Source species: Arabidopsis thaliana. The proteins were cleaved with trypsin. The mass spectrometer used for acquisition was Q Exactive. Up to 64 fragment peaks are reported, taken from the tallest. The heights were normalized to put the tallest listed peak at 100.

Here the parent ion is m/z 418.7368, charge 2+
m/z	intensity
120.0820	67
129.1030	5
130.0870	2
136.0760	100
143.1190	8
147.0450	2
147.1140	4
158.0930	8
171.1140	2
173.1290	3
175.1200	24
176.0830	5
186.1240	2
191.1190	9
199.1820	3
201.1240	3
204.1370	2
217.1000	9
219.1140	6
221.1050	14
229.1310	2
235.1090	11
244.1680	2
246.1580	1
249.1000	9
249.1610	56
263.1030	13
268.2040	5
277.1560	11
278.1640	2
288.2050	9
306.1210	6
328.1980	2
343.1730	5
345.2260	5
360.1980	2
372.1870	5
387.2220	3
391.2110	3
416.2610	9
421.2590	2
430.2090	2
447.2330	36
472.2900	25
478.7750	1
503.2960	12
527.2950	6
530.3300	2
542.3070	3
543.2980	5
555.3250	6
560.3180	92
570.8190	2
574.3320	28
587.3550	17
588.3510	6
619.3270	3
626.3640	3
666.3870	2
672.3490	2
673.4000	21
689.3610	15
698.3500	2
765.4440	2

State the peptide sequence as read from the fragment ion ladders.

Given a precursor m/z of 418.7368 and a charge of 2+, the neutral mass equals 835.459 Da.

With water plus a proton (19.018) as the starting point, the y ladder from the C-terminus reads:
y1 175.1200: +156.1022 = R
y2 246.1580: +71.0380 = A
y3 360.1980: +114.0400 = N
y4 447.2330: +87.0350 = S
y5 560.3180: +113.0850 = L/I
y6 673.4000: +113.0820 = L/I
From the last y ion to the intact peptide (MH+): 163.07 = Y

The sequence assigned to this spectrum is YLLSNAR, and its computed mass is 835.455 Da. Caveat: nothing in these steps tells L from I.

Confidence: 0.99
Ion assignments:
136.0760,Imm-Y
158.0930,y1-NH3
173.1290,internal-LS-CO
175.1200,y1
201.1240,internal-LS
229.1310,y2-NH3
246.1580,y2
249.1610,a2
277.1560,b2
328.1980,y6-H2O²⁺
343.1730,y3-NH3
360.1980,y3
430.2090,y4-NH3
447.2330,y4
542.3070,y5-H2O
560.3180,y5
673.4000,y6